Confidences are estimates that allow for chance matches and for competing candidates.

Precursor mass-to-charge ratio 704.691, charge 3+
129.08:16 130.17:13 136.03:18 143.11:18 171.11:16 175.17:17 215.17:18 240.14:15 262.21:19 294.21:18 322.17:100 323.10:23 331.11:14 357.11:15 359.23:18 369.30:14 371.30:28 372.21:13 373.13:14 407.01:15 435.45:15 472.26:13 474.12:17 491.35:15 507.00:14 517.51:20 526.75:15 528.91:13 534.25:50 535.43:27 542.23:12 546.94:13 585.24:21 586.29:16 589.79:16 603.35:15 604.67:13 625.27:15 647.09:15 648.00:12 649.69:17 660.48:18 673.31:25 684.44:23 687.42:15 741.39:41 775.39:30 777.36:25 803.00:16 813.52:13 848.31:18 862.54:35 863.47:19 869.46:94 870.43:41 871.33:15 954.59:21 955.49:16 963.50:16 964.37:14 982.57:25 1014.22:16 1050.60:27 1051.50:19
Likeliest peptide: RVICLVGAGIS(ph)TSAGIPDFR
Chance of being right: 80%
Alternatives: RVICLVGAGIST(ph)SAGIPDFR (15%)
Protein's organism: Rattus norvegicus
Labelled peaks under the best match: 175.17 = y1; 322.17 = y2; 534.25 = y4; 775.39 = y7; 862.54 = y8; 963.50 = y9; 369.30 = b3; 472.26 = b4; 585.24 = b5; 684.44 = b6; 741.39 = b7; 371.30 = b7 2+; 407.01 = b8 2+; 869.46 = b9; 435.45 = b9 2+; 982.57 = b10; 660.48 = b13-H2O 2+; 129.08 = a1 or b2 2+; 863.47 = y8 iso1; 870.43 = b9 iso1

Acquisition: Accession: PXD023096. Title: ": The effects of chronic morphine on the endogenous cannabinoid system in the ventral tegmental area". The sample was obtained from Rattus norvegicus. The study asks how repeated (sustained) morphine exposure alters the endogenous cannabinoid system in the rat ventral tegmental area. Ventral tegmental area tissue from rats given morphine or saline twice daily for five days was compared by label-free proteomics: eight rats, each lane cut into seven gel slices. Sample details: strain: Sprague Dawley; material: ventral tegmental area tissue; extract: RIPA lysate, SDS-PAGE in-gel trypsin digest. Tandem mass spectra were obtained on Orbitrap Fusion Lumos. Fragments were measured at unit resolution, so match them within 0.5 m/z.